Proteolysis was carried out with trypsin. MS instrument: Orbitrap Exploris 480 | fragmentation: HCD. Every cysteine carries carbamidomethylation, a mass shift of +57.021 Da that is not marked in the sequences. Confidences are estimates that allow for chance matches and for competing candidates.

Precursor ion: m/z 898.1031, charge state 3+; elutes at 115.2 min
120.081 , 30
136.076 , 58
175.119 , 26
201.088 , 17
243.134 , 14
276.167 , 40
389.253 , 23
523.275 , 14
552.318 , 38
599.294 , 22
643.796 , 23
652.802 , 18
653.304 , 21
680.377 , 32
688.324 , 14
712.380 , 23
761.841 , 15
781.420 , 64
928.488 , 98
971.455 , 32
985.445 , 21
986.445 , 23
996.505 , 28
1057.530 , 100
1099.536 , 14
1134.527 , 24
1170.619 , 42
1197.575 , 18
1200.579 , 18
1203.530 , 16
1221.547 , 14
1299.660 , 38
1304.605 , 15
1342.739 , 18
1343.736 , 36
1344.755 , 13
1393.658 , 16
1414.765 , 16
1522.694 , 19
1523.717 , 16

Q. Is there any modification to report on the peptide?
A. No modifications to list.

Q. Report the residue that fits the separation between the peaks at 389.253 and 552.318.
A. Gap: 163.065 | Match: tyrosine (Y) | Residue mass: 163.063

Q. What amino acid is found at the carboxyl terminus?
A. Arginine, written R.

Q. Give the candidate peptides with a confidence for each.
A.
#1 AAYGHVLSGDYSTAELEFTQYITR: 0.99

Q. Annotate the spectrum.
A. {"imm. F": 120.081, "imm. Y": 136.076, "y1": 175.119, "internal AE": 201.088, "internal EL": 243.134, "y2": 276.167, "y3": 389.253, "y4": 552.318, "b6": 599.294, "b13-H2O²⁺": 652.802, "b13-H2O²⁺ isotope": 653.304, "y5": 680.377, "b14-H2O²⁺": 688.324, "b7": 712.380, "b15²⁺": 761.841, "y6": 781.420, "y7": 928.488, "b10": 971.455, "y8": 1057.530, "b11": 1134.527, "y9": 1170.619, "b22-NH3²⁺": 1200.579, "b12-H2O": 1203.530, "b12": 1221.547, "y10": 1299.660, "b13-H2O": 1304.605, "b14": 1393.658, "b15": 1522.694}

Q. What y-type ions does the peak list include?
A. y1, y2, y3, y4, y5, y6, y7, y8, y9 and y10.

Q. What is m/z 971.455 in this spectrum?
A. The peak at m/z 971.455 is b10: the first 10 residues (AAYGHVLSGD), charge 1+.

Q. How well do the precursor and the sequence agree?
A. The m/z should be 898.1012 in theory, so the error is +2.2 ppm.